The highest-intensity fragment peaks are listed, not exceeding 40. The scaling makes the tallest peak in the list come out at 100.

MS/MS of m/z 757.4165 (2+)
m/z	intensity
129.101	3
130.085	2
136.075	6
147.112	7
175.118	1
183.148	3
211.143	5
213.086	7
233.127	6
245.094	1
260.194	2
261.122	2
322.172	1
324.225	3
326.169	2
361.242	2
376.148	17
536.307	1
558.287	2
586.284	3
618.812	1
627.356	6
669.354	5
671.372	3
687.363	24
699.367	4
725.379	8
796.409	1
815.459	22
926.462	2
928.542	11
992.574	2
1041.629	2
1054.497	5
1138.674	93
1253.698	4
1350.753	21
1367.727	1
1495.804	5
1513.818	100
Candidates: {"YPDPLIKPNDTIK": "almost certain"}
Modified residues: none | Chemical formula: C70H112N16O21 | Precursor mass error: -0.2 ppm | Intensity explained: 93% | Backbone bonds with an ion: 10 of 12 | Precursor neutral mass: 1512.818 Da
Peak annotations: 147.112 -> y1 +K; 260.194 -> y2 +I; 361.242 -> y3 +T; 687.363 -> y6 +PND; 815.459 -> y7 +K; 928.542 -> y8 +I; 1041.629 -> y9 +L; 1138.674 -> y10 +P; 1253.698 -> y11 +D; 627.356 -> y11++; 1350.753 -> y12 +P; 261.122 -> b2 +YP; 376.148 -> b3 +D; 586.284 -> b5 +PL; 699.367 -> b6 +I; 129.101 -> y1-H2O; 130.085 -> y1-NH3; 669.354 -> y6-H2O; 618.812 -> b11-H2O++; 233.127 -> a2; 558.287 -> a5; 671.372 -> a6; 1513.818 -> parent; 183.148 -> PL-CO internal; 211.143 -> PL internal; 213.086 -> PD internal; 324.225 -> PLI internal; 326.169 -> DPL internal; 536.307 -> PDPLI internal; 136.075 -> Imm-Y

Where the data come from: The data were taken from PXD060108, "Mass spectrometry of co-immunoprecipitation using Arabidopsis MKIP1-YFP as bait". The specimen is from Arabidopsis thaliana. Co-immunoprecipitation with anti-YFP beads coupled to shotgun proteomics was used to identify proteins bound to the plastid protein MKIP1 in Arabidopsis lines expressing MKIP1-YFP, with untransformed wild-type (Col-0) plants as controls. Three independent experiments with multiple replicate plants were analysed separately. Recorded for this sample: strain: Col-0; extract: anti-YFP co-immunoprecipitate. Protease: trypsin. Acquisition instrument: Q Exactive. Fragment m/z values are singly charged equivalents where a charge could be assigned, and as recorded otherwise.